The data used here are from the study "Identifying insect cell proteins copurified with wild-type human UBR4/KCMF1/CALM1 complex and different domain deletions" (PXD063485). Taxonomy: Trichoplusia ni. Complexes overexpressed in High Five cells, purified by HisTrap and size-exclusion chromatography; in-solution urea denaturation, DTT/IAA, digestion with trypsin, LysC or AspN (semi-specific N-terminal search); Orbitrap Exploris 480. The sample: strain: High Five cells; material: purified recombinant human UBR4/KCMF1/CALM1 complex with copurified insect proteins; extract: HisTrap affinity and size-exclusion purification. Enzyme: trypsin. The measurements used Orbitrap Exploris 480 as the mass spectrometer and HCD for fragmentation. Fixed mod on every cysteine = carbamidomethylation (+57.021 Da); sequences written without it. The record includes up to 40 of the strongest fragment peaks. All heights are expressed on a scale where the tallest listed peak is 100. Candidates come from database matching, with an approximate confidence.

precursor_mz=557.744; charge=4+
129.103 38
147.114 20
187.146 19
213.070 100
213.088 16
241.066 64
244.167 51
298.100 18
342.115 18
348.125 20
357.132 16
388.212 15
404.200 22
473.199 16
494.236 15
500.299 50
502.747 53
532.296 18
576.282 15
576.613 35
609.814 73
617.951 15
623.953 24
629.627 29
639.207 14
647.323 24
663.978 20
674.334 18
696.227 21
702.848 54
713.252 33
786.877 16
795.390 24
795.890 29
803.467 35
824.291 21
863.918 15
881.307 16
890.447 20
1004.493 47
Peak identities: nothing assigned
Plausible peptides: no reliable match